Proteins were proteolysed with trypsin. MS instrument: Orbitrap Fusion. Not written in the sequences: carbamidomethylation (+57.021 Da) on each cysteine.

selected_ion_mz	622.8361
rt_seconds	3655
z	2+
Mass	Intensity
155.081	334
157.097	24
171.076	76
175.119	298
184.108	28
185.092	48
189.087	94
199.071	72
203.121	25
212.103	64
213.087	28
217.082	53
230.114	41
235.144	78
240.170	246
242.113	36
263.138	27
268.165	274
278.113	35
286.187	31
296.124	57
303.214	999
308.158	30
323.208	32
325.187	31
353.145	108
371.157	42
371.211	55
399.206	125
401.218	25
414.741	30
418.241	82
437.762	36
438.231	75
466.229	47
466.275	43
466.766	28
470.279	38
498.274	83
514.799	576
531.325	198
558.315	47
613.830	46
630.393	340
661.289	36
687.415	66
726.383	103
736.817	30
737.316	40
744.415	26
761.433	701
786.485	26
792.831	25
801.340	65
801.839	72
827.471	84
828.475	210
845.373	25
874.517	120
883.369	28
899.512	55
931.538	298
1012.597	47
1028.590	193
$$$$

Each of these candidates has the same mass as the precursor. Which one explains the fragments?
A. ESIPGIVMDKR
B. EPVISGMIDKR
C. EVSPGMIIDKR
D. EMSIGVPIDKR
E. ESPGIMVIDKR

Choice E, ESPGIMVIDKR. For the b and y ions, the match counts are 8 for A, 5 for B, 5 for C, 5 for D and 15 for E.

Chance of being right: 0.99
Interpreted peaks:
155.08 → internal PG
157.10 → internal SP-CO
175.12 → y1
185.09 → internal SP
189.09 → a2
199.07 → b2-H2O
217.08 → b2
242.11 → internal SPG
268.17 → internal PGI
286.19 → y2-NH3
296.12 → b3-H2O
303.21 → y2
353.15 → b4-H2O
371.16 → b4
399.21 → internal PGIM
401.22 → y3-NH3
418.24 → y3
437.76 → y7²⁺
466.23 → b5-H2O
466.28 → y8²⁺
498.27 → internal PGIMV
514.80 → y9²⁺
531.33 → y4
558.32 → y10²⁺
613.83 → precursor-H2O²⁺
630.39 → y5
761.43 → y6
874.52 → y7
931.54 → y8
1028.59 → y9